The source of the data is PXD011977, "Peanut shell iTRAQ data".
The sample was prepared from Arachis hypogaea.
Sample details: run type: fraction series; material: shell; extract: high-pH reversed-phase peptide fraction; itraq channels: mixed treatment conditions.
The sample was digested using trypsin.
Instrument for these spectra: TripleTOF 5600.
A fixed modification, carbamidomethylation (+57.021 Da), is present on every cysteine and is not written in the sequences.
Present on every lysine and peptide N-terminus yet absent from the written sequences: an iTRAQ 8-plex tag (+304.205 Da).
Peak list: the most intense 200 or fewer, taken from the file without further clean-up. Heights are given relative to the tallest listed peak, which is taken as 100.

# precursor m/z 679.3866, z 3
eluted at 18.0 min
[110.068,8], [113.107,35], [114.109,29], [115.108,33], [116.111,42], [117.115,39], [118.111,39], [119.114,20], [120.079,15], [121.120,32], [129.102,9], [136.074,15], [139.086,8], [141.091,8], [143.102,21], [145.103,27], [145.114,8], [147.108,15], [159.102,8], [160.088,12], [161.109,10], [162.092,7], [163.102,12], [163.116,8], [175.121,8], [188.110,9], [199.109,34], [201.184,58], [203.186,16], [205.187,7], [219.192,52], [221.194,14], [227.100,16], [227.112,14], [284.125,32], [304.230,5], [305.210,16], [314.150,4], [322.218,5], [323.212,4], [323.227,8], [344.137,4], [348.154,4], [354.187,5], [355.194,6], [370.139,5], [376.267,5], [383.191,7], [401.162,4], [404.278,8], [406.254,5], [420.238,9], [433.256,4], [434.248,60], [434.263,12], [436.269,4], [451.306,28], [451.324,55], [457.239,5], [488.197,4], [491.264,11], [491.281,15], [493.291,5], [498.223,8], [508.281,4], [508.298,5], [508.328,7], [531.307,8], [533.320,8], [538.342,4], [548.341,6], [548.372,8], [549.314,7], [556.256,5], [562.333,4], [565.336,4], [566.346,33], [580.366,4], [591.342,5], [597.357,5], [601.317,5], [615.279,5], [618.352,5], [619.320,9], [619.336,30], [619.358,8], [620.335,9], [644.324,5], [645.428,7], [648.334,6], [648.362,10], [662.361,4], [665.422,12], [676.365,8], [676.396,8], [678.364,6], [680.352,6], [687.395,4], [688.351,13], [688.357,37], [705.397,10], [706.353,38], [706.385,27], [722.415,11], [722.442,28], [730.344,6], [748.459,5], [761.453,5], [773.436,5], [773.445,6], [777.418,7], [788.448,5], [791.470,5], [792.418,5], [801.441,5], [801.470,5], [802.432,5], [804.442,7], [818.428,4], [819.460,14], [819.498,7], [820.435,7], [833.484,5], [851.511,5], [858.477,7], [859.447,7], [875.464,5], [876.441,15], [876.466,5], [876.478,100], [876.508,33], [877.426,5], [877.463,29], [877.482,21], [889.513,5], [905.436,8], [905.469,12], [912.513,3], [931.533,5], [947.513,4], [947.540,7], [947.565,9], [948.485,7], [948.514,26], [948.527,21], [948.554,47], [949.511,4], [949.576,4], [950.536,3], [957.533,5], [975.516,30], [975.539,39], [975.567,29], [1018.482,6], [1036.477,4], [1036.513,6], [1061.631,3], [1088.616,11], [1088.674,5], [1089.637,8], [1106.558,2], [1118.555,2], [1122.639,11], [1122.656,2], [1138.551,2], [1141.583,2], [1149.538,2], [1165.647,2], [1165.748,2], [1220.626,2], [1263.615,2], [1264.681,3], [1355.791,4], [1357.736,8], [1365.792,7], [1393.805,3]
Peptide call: EGQSIGVIPEGVDK
Probability correct: 70%
Other candidates: EGQSIGVIPDGIDK, 30%
Neutral mass: 2035.138 Da
Fragment ions under the best match:
113.107  tag reporter
114.109  tag reporter
115.108  tag reporter
116.111  tag reporter
117.115  tag reporter
118.111  tag reporter
119.114  tag reporter
121.120  tag reporter
284.125  internal PEG
383.191  internal PEGV
406.254  a1
434.248  b1
451.324  y1
491.281  b2
498.223  internal PEGVD
531.307  y7(2+)
548.341  y2-H2O
549.314  y2-NH3
566.346  y2
591.342  a3
601.317  b3-H2O
619.336  b3
620.335  b3 iso1
665.422  y3
688.357  b4-H2O
705.397  y4-NH3
706.353  b4
722.442  y4
773.445  y12(2+)
801.441  b5-H2O
802.432  b5-NH3
819.460  b5
833.484  y5-H2O
858.477  b6-H2O
859.447  b6-NH3
876.478  b6
948.527  y6
957.533  b7-H2O
975.539  b7
1061.631  y7
1088.616  b8